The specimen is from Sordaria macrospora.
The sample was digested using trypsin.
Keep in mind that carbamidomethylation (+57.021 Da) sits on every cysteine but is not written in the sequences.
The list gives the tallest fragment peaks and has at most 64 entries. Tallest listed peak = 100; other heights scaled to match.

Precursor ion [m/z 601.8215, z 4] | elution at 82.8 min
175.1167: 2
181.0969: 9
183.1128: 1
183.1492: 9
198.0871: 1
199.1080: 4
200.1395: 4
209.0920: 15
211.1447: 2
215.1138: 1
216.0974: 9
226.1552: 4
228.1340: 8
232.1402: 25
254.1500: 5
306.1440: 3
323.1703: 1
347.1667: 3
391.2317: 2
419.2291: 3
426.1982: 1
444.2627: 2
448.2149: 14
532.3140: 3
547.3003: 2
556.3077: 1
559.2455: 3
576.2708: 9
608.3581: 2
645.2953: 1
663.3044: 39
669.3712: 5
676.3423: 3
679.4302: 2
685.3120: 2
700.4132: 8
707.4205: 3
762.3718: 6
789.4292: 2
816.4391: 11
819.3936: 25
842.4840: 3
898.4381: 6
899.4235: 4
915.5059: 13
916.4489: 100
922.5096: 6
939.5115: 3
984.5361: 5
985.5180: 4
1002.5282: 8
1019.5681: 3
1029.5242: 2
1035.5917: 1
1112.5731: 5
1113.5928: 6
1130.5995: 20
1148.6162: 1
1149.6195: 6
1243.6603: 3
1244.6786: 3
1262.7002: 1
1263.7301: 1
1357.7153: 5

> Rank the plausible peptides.
EPPIIHFVSQINLPGVSQTDGR
Conf.: 99%

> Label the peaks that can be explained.
  175.1167 y1
  232.1402 y2
  347.1667 y3
  448.2149 y4
  576.2708 y5
  663.3044 y6
  762.3718 y7
  819.3936 y8
  916.4489 y9
  1029.5242 y10
  1148.6162 b10
  215.1138 y2-NH3
  216.0974 y4-NH3²⁺
  559.2455 y5-NH3
  645.2953 y6-H2O
  898.4381 y9-H2O
  899.4235 y9-NH3
  209.0920 b2-H2O
  306.1440 b3-H2O
  419.2291 b4-H2O
  532.3140 b5-H2O
  669.3712 b6-H2O
  816.4391 b7-H2O
  915.5059 b8-H2O
  1002.5282 b9-H2O
  1130.5995 b10-H2O
  1244.6786 b11-NH3
  1357.7153 b12-H2O
  199.1080 a2
  183.1492 int. PI-CO
  200.1395 int. IN-CO
  211.1447 int. PI
  228.1340 int. IN
  254.1500 int. PGV
  608.3581 int. PIIHF
  707.4205 int. PIIHFV

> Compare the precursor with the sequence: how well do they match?
The mass error is +0.9 ppm, as the calculated m/z is 601.8209.

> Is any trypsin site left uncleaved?
None present.

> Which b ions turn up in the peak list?
b10.

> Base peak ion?
Ion: y9. m/z: 916.4489. Corresponds to the last 9 residues (PGVSQTDGR), charge 1+.